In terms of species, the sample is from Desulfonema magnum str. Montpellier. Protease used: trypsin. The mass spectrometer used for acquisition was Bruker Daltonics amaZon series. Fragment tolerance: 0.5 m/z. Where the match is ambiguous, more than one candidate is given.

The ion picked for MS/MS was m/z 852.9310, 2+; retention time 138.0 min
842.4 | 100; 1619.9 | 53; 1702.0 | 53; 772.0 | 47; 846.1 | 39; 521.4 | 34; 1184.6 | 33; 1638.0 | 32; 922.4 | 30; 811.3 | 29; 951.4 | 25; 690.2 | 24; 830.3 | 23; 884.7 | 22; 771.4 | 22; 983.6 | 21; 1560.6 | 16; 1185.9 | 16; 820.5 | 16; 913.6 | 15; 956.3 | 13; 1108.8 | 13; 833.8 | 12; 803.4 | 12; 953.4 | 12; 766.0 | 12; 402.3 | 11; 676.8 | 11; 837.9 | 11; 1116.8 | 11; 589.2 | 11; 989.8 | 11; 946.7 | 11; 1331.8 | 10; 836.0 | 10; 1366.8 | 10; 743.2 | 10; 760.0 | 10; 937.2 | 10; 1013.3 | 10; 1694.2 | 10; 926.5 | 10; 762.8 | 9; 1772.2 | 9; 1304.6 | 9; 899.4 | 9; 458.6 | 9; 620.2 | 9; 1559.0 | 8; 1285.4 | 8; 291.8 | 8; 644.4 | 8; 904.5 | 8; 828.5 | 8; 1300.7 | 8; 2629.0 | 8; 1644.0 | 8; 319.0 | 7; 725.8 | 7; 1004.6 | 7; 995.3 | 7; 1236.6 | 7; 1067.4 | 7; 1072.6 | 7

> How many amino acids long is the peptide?
Length: 15 residues.

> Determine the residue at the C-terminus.
K = lysine.

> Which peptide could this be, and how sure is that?
DAAYVSDVTYVFVQK
How sure: 99%
Lower-ranked matches: none close

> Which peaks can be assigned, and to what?
m/z 521.4: y(4)
m/z 620.2: y(5)
m/z 884.7: y(7)
m/z 983.6: y(8)
m/z 1185.9: y(10)
m/z 760.0: y(13)^2+
m/z 922.4: b(9)
m/z 1184.6: b(11)
m/z 1331.8: b(12)
m/z 1559.0: b(14)
m/z 589.2: b(6)-18
m/z 803.4: b(8)-18
m/z 904.5: b(9)-18
m/z 1067.4: b(10)-18

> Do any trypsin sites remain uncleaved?
Missed cleavages: none.

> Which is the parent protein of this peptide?
Double cache domain-containing protein (dnm_090360, A0A975BX67), residues 59 to 73.